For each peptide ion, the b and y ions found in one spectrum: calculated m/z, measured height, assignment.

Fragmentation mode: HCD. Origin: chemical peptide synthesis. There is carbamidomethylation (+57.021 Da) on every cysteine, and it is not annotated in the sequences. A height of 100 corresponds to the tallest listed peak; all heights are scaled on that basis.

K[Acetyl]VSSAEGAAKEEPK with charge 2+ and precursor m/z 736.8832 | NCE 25
147.11	2	y1
244.17	46	y2
270.18	46	b2
357.21	14	b3
373.21	6	y3
444.25	2	b4
502.25	3	y4
515.28	6	b5
602.30	34	y12 2+
615.30	3	b12 2+
630.35	6	y5
644.33	13	b6
651.83	6	y13 2+
663.83	2	b13 2+
701.38	10	y6
829.44	27	y8
843.42	2	b9
958.48	28	y9
1029.52	16	y10
1100.56	7	b11
1116.55	23	y11
1203.59	100	y12
1229.60	48	b12
1302.65	2	y13

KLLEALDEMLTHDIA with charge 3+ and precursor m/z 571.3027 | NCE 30
203.14	2	y2
242.19	3	b2
335.18	2	y6 2+
355.27	4	b3
392.23	2	b7 2+
400.70	1	y7 2+
455.22	7	y4
456.76	2	b8 2+
484.31	5	b4
555.35	20	b5
556.27	14	y5
668.43	12	b6
669.36	13	y6
697.87	2	b12 2+
755.38	100	b13 2+
783.46	17	b7
800.40	9	y7
811.93	15	b14 2+
912.50	26	b8
929.44	3	y8
1043.54	10	b9
1156.63	2	b10
1257.68	1	b11

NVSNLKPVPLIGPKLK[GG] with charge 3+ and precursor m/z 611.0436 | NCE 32
214.12	38	b2
261.16	9	y1
300.20	10	y4 2+
301.15	5	b3
328.71	3	y5 2+
374.24	14	y2
377.22	3	b7 2+
385.25	3	y6 2+
415.19	4	b4
426.75	3	b8 2+
475.28	11	b9 2+
490.32	15	y8 2+
502.33	6	y3
528.28	17	b5
531.82	2	b10 2+
588.36	2	b11 2+
599.39	64	y4
652.43	7	y11 2+
656.41	100	y5
708.97	2	y12 2+
753.43	7	b7
765.99	4	y13 2+
769.49	52	y6
785.99	2	b15 2+
809.51	56	y14 2+
852.49	30	b8
859.04	14	y15 2+
882.58	10	y7
979.63	31	y8
1062.63	30	b10
1175.75	40	y10
1303.85	2	y11

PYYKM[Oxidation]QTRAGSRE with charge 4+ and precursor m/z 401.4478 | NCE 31
148.06	6	y1
261.12	32	b2
276.64	4	b4 2+
338.18	11	y6 2+
388.70	45	y7 2+
391.19	4	y3
393.87	34	y10 3+
424.19	11	b3
448.22	81	y4
452.73	89	y8 2+
502.58	85	y12 3+
519.25	17	y5
526.25	87	y9 2+
552.28	4	b4
590.30	100	y10 2+
671.83	40	y11 2+

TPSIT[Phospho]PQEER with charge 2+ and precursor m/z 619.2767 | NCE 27
175.12	8	y1
199.11	22	b2
286.14	9	b3
304.16	14	y2
399.22	6	b4
420.17	3	y6 2+
433.20	3	y3
520.23	11	y8 2+
568.75	77	y9 2+
580.24	6	b5
658.32	100	y5
839.33	20	y6
934.39	3	b8
952.41	10	y7
1039.45	30	y8
1063.43	2	b9

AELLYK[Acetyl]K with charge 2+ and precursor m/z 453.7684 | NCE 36
147.11	11	y1
201.09	91	b2
297.19	2	y4 2+
314.17	10	b3
317.22	100	y2
480.28	83	y3
593.37	48	y4
706.45	31	y5
835.49	1	y6

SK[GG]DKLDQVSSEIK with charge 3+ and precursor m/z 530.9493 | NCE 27
147.11	14	y1
260.20	31	y2
282.16	2	y5 2+
330.18	8	b2
331.69	4	y6 2+
343.70	1	b5 2+
389.24	1	y3
395.72	3	y7 2+
401.21	17	b6 2+
445.20	4	b3
453.23	2	y8 2+
465.24	21	b7 2+
476.27	13	y4
514.77	13	b8 2+
558.29	6	b9 2+
563.30	100	y5
573.30	6	b4
573.82	4	y10 2+
601.80	3	b10 2+
631.34	41	y11 2+
662.37	41	y6
666.33	8	b11 2+
686.38	7	b5
752.40	3	y12 2+
790.43	15	y7
801.41	12	b6
905.46	9	y8
929.47	21	b7
1018.54	4	y9
1028.54	2	b8
1115.57	1	b9
1331.64	2	b11

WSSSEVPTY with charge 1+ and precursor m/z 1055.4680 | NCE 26
274.12	4	b2
283.13	6	y2
361.15	3	b3
380.18	100	y3
448.18	3	b4
479.25	25	y4
577.23	36	b5
676.29	95	b6
773.35	4	b7
782.36	1	y7
874.39	5	b8

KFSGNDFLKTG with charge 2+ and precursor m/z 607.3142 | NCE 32
177.09	36	y2
276.17	14	b2
305.18	61	y3
363.20	4	b3
418.27	7	y4
534.27	7	b5
565.33	4	y5
569.80	25	b10 2+
649.29	43	b6
796.36	43	b7
851.43	7	y8
909.45	100	b8
938.46	43	y9
1037.54	25	b9
1085.53	29	y10

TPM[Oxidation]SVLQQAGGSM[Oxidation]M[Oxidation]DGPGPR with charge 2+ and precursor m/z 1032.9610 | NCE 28
199.11	4	b2
272.17	7	y2
346.14	5	b3
426.25	16	y4
433.18	21	b4
483.27	98	y5
532.24	62	b5
598.29	11	y6
645.33	55	b6
745.33	4	y7
767.34	6	y15 2+
773.39	42	b7
860.39	5	y17 2+
892.37	12	y8
901.44	40	b8
933.91	16	y18 2+
972.48	50	b9
979.40	17	y9
982.44	35	y19 2+
1036.42	33	y10
1093.44	100	y11
1164.48	75	y12
1292.54	60	y13
1420.59	43	y14
1533.68	31	y15
1582.65	7	b15

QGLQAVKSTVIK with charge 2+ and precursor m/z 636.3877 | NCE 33
147.11	100	y1
186.09	41	b2
260.20	72	y2
299.17	93	b3
359.27	8	y3
423.28	5	y8 2+
427.23	14	b4
460.31	10	y4
487.31	13	y9 2+
498.27	12	b5
543.85	29	y10 2+
547.34	39	y5
572.36	34	y11 2+
597.34	16	b6
675.44	61	y6
774.51	55	y7
845.55	91	y8
913.51	7	b9
973.60	49	y9
1012.58	14	b10
1086.69	11	y10
1125.66	9	b11
1143.71	11	y11

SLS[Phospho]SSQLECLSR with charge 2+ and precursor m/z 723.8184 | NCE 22
175.12	24	y1
201.12	32	b2
262.15	43	y2
368.12	19	b3
375.24	20	y3
535.27	71	y4
542.19	6	b5
623.76	35	y10 2+
664.31	100	y5
670.24	16	b6
680.30	7	y11 2+
777.39	74	y6
783.33	17	b7
905.45	50	y7
912.37	13	b8
992.48	48	y8
1072.40	4	b9
1079.52	36	y9
1185.49	6	b10
1246.51	42	y10
1272.52	6	b11

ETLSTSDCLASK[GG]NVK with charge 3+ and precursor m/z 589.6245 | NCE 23
147.11	4	y1
231.10	7	b2
246.18	1	y2
344.18	1	b3
345.20	3	y5 2+
360.22	3	y3
380.72	6	y6 2+
437.26	2	y7 2+
517.28	4	y8 2+
574.79	9	y9 2+
602.36	4	y4
618.31	38	y10 2+
668.83	58	y11 2+
689.39	16	y5
712.35	100	y12 2+
734.32	1	b7
760.43	20	y6
768.89	36	y13 2+
819.41	3	y14 2+
873.52	5	y7
894.35	1	b8
1033.55	2	y8
1235.60	1	y10